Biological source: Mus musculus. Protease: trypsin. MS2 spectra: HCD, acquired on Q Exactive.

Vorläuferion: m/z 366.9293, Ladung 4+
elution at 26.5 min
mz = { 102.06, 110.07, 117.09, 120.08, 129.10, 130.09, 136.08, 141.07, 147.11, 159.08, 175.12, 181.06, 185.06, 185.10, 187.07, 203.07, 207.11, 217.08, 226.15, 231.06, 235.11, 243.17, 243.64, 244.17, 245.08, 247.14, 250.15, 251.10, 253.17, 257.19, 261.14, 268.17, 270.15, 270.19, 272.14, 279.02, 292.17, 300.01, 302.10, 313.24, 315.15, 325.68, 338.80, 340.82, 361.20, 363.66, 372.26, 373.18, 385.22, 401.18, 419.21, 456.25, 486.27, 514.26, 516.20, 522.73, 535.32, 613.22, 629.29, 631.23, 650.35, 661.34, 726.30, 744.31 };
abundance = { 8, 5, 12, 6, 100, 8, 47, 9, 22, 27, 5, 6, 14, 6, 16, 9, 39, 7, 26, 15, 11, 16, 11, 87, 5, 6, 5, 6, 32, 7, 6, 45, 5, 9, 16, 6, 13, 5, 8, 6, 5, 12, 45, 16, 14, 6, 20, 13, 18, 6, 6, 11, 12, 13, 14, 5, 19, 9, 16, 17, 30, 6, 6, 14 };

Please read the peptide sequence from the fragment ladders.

The precursor is at m/z 366.9293, its charge is 4+, and its neutral mass is 1463.688 Da.

Start at 19.018 (water plus a proton) and follow the y series from the C-terminus:
y1 147.11: +128.09 = K
y2 244.17: +97.06 = P
y3 372.26: +128.09 = K
y4 535.32: +163.06 = Y
y5 650.35: +115.03 = D
From the final y ion to the full peptide (MH+): 814.35 = an unread stretch

Beginning at a proton (1.007), read the b ions from the N-terminus:
b2 270.19: +269.18 = a gap that fits L/I + R (order open)
b3 385.22: +115.03 = D
b4 514.26: +129.04 = E
b5 629.29: +115.03 = D
b6 744.31: +115.02 = D

The complement of y 650.35 lies 71.04 from b 744.31: A

So far the sequence reads (269.18 Da)DEDDADYKPK, with masses in place of the unread parts.

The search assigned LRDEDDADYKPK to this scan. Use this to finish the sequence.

269.18 = LR (calculated 269.185)
Peptide mass: 1463.689 Da (calculated).

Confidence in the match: very strong, 99%
Fragment matches: E immonium = 102.06 | y1-H2O = 129.10 | y1-NH3 = 130.09 | Y immonium = 136.08 | y1 = 147.11 | DA-CO internal = 159.08 | DA internal = 187.07 | DD-CO internal = 203.07 | DE-CO internal = 217.08 | y2-H2O = 226.15 | DD internal = 231.06 | y2 = 244.17 | DE internal = 245.08 | b2-NH3 = 253.17 | y4(2+) = 268.17 | b2 = 270.19 | RD internal = 272.14 | YK internal = 292.17 | DDA internal = 302.10 | b5(2+) = 315.15 | y5(2+) = 325.68 | y6(2+) = 361.20 | b6-H2O(2+) = 363.66 | y3 = 372.26 | b3 = 385.22 | RDE internal = 401.18 | a4 = 486.27 | b4 = 514.26 | RDED internal = 516.20 | y4 = 535.32 | b5 = 629.29 | y5 = 650.35 | b6-H2O = 726.30 | b6 = 744.31